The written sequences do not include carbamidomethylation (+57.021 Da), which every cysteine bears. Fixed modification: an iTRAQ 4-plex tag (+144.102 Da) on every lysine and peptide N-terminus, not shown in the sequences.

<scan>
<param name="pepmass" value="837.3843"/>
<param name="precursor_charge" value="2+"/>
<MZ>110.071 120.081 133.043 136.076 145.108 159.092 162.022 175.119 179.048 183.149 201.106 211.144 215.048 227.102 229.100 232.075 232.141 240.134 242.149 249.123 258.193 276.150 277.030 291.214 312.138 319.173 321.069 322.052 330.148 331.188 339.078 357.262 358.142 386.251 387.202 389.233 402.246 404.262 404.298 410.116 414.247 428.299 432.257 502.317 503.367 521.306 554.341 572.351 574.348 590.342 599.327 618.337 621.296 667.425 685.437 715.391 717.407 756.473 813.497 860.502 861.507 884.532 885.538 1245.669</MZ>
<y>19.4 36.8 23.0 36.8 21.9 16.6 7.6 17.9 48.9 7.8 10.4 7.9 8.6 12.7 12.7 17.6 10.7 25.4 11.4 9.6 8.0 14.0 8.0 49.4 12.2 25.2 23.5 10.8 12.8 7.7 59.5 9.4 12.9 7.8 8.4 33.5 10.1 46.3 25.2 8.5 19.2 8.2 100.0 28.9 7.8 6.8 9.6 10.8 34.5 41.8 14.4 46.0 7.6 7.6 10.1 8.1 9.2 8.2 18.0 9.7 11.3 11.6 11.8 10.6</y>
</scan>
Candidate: SSLWPMTFGLACC
Confidence in the match: 99%
Molecular formula: C71[13C]3H112N17[15N]O20S3
Monoisotopic mass: 1672.7533 Da
Error: +0.4 ppm
Explained intensity: 48%
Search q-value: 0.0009
Protein: NADH dehydrogenase [ubiquinone] iron-sulfur protein 7, mitochondrial (Ndufs7, Q9DC70)
Residues: 88-100
Species: Mus musculus
Neutral mass: 1672.754 Da
Cleavage: one end was not made by the enzyme
Residues the ladder does not order: M6-L10
Matched peaks:
179.05 y1 +C
339.08 y2 +C
410.12 y3 +A
232.14 b1 +S
319.17 b2 +S
432.26 b3 +L
618.34 b4 +W
715.39 b5 +P
321.07 y2-H2O
414.25 b3-H2O
404.26 a3
590.34 a4
242.15 int(GLA)
312.14 int(PMT-H2O)
330.15 int(PMT)
387.20 int(SLW)
120.08 immonium F
133.04 immonium C(cam)
159.09 immonium W
145.11 whole tag

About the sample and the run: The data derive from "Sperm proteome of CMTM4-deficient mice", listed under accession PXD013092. The sample was sourced from Mus musculus. The sample: material: sperm; itraq mix: Cmtm4 knockout and wild type. Digestion protease: trypsin. Instrument of acquisition: Q Exactive.